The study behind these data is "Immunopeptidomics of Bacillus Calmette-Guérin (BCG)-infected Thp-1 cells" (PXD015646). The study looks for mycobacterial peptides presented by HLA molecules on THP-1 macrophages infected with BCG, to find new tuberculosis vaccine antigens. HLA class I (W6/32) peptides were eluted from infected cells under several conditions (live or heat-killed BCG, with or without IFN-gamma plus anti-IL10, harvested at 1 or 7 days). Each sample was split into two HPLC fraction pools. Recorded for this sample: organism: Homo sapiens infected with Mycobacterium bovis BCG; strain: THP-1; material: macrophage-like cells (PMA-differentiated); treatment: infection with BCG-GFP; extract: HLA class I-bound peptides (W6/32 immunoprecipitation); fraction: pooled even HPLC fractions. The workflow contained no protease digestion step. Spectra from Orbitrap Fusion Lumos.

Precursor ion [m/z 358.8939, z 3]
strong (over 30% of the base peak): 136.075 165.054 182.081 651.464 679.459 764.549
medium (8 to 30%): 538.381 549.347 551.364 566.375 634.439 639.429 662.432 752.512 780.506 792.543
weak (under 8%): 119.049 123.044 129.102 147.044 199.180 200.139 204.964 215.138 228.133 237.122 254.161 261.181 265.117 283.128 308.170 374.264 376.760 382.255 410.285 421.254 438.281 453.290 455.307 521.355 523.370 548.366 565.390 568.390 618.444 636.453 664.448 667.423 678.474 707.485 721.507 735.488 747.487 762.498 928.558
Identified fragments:
* 182.081 = y1 +Y
* 283.128 = y2 +T
* 382.255 = b3 +KPR
* 453.290 = b4 +A
* 566.375 = b5 +L
* 679.459 = b6 +L
* 792.543 = b7 +I
* 265.117 = y2-H2O
* 928.558 = y8-H2O
* 548.366 = b5-H2O
* 549.347 = b5-NH3
* 662.432 = b6-NH3
* 538.381 = a5
* 651.464 = a6
* 764.549 = a7
* 215.138 = int IT
* 254.161 = int PR
* 438.281 = int PRAL
* 551.364 = int PRALL
* 664.448 = int PRALLI
* 136.075 = immonium Y
Candidate: KPRALLITY - 99%
Mods: none; Chemical formula: C51H87N13O12; Precursor error: +0.1 ppm; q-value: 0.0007; Source protein: Methyltransferase-like 26 (METTL26, Q96S19); Position in protein: 131-139; Precursor neutral mass: 1073.660 Da; Residues the ladder does not order: K1-R3